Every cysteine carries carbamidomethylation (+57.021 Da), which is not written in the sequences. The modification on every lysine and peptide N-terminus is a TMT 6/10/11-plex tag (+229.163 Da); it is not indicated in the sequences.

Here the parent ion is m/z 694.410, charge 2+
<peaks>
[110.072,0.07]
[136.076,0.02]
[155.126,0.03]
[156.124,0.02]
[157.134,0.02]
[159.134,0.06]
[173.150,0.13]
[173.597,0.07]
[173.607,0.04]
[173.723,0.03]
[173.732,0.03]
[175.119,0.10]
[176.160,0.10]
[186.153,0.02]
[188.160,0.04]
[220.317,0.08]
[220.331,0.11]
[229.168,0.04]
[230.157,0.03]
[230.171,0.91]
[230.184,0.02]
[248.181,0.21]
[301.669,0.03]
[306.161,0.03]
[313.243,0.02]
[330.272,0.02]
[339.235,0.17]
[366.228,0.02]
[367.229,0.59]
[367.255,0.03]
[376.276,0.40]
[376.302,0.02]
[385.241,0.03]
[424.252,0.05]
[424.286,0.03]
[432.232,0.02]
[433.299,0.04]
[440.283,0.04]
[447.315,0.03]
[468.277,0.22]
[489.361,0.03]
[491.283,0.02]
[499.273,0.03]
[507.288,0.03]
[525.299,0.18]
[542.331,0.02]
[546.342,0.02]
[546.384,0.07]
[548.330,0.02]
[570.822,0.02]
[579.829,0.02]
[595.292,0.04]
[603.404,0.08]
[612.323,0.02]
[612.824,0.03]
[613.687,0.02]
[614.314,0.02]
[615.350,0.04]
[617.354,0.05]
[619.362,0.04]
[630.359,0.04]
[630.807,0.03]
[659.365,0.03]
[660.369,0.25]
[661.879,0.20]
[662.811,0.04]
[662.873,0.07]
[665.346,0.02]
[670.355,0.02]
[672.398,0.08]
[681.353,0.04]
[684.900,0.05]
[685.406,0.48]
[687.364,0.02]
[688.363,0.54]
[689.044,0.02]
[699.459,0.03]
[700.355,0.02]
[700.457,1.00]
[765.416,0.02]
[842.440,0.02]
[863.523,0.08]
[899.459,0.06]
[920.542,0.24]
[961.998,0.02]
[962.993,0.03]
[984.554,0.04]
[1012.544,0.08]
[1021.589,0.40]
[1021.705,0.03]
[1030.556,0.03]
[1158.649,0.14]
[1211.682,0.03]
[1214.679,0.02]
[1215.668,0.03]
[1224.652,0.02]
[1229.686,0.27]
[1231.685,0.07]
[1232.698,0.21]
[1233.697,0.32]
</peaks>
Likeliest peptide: HTGYPGGIK (99%)
Chemical formula: C58[13C]8H104N14[15N]2O16
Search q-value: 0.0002
From protein: Large ribosomal subunit protein uL13 (rplM, A0A6P1ZMX9)
Residues whose order the peaks leave open: none
Fragment matches:
imm. H: 110.072
imm. Y: 136.076
cleaved tag: 230.171
a_1: 339.235
b_1: 367.229
y_1: 376.276
a_2: 440.283
b_2: 468.277
y_2: 489.361
b_3-H2O: 507.288
b_3: 525.299
y_3: 546.384
y_4: 603.404
a_4: 660.369
b_4-H2O: 670.355
precursor-H2O++: 685.406
b_4: 688.363
y_5: 700.457
b_6: 842.440
y_6: 863.523
b_7: 899.459
y_7: 920.542
a_8: 984.554
b_8: 1012.544
y_8: 1021.589

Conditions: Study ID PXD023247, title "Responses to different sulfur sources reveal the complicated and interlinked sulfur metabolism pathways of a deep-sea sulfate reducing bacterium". The material is from Oceanidesulfovibrio marinus. Sample details: run type: fraction series; strain: CS1; material: cells. The protease here was trypsin. Precursors were fragmented using HCD; instrument: Q Exactive Plus.